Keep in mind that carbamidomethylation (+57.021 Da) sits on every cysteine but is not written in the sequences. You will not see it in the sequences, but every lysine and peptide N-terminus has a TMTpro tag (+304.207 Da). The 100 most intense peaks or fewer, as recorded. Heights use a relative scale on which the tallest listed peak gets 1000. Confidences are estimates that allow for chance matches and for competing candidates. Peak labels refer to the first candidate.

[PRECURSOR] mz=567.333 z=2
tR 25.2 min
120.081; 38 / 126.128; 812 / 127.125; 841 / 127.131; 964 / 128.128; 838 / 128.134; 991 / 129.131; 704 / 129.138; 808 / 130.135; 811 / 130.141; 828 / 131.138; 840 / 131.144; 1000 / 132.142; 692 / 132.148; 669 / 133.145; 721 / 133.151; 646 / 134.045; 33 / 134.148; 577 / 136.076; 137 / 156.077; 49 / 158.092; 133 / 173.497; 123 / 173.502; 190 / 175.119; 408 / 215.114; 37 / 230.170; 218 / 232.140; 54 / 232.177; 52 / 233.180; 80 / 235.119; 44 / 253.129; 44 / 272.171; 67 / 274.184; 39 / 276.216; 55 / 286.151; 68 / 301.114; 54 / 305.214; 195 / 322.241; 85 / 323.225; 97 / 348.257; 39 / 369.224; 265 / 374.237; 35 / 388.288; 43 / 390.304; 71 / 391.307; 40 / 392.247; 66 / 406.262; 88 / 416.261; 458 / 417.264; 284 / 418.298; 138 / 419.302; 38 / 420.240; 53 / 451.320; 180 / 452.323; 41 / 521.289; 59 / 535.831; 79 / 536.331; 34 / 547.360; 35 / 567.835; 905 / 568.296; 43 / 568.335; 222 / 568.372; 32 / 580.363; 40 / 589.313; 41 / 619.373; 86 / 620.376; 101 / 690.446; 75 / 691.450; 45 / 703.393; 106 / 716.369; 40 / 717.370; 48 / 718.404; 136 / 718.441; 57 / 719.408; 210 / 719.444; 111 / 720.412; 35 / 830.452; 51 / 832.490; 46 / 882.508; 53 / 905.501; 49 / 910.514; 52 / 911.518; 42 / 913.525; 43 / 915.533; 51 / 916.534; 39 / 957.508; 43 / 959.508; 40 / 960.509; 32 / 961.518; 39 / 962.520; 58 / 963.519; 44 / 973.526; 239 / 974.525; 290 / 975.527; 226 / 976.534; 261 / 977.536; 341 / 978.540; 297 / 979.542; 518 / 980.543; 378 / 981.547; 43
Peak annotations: 126.128 [reporter] | 127.125 [reporter] | 127.131 [reporter] | 128.128 [reporter] | 128.134 [reporter] | 129.131 [reporter] | 129.138 [reporter] | 130.135 [reporter] | 130.141 [reporter] | 131.138 [reporter] | 131.144 [reporter] | 132.142 [reporter] | 132.148 [reporter] | 133.145 [reporter] | 133.151 [reporter] | 134.148 [reporter] | 158.092 [y1-NH3] | 175.119 [y1] | 215.114 [y2-NH3] | 232.140 [y2] | 286.151 [y3-NH3] | 301.114 [QGD internal] | 305.214 [whole tag] | 390.304 [a1] | 391.307 [a1+i] | 416.261 [y4] | 418.298 [b1] | 419.302 [b1+i] | 716.369 [y7] | 718.404 [b4]
Best candidate: IQGDLAGR
Reliability: 0.80
Other candidates: INADIAGR (0.15)
Another sequence also explains some of the peaks.
Precursor neutral mass: 1132.651 Da

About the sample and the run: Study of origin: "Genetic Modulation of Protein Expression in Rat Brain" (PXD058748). The sample analysed here came from Rattus norvegicus. Sample conditions: material: whole brain. The peptides come from proteins digested with trypsin. Instrument used: Orbitrap Fusion. Fragmentation used: HCD.